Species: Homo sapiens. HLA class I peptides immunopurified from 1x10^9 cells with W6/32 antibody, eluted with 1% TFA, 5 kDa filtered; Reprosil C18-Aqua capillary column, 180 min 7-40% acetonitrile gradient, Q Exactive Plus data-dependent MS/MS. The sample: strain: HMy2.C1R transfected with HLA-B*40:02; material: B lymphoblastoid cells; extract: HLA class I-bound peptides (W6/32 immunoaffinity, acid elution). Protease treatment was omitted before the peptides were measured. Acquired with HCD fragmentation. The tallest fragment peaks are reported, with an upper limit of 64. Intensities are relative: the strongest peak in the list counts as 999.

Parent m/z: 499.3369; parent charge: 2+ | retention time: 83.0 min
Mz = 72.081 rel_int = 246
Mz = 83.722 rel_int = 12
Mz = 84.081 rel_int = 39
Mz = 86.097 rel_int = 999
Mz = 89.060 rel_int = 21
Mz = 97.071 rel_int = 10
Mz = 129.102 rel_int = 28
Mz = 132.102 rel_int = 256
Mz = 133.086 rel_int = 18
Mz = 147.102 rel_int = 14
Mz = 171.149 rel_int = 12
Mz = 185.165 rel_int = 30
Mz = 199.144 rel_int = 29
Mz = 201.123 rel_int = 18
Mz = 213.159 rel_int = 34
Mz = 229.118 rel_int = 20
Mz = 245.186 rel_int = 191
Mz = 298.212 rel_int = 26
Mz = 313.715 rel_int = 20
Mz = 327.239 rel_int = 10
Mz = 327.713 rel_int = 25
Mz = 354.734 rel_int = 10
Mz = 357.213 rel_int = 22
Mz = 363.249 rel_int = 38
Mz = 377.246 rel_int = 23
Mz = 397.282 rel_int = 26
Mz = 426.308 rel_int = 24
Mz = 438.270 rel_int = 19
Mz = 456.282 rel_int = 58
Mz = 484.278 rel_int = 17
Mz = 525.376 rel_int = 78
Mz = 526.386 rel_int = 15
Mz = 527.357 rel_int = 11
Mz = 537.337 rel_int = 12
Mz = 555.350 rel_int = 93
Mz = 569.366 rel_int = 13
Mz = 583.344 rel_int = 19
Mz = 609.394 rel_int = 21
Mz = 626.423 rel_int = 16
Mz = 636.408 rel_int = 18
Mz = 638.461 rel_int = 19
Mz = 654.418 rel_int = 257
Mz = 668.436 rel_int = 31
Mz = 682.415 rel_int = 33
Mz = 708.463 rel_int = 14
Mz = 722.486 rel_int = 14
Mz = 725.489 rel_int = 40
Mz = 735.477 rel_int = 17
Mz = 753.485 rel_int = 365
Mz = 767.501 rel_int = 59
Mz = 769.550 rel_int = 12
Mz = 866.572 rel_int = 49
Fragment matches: 132.102 is y1 +L; 245.186 is y2 +I; 769.550 is y7; 229.118 is b2 +VE; 357.213 is b3 +K; 456.282 is b4 +V; 555.350 is b5 +V; 654.418 is b6 +V; 327.713 is b6++; 753.485 is b7 +V; 377.246 is b7++; 866.572 is b8 +I; 438.270 is b4-H2O; 537.337 is b5-H2O; 636.408 is b6-H2O; 735.477 is b7-H2O; 201.123 is a2; 527.357 is a5; 626.423 is a6; 725.489 is a7; 171.149 is int. VV-CO; 185.165 is int. VI-CO; 199.144 is int. VV; 213.159 is int. VI; 298.212 is int. VVV; 327.239 is int. KVV; 397.282 is int. VVVV; 426.308 is int. KVVV; 72.081 is imm(V); 84.081 is imm(K-NH3); 86.097 is imm(L/I)
First choice: VEKVVVVIL
Match confidence: secure, 99%
Runners-up: none in contention
Calculated monoisotopic mass: 996.6583 Da
Share of listed intensity explained: 86%
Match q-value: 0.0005
Organism: Homo sapiens
Precursor neutral mass: 996.659 Da
Residues the ladder does not order: V1-E2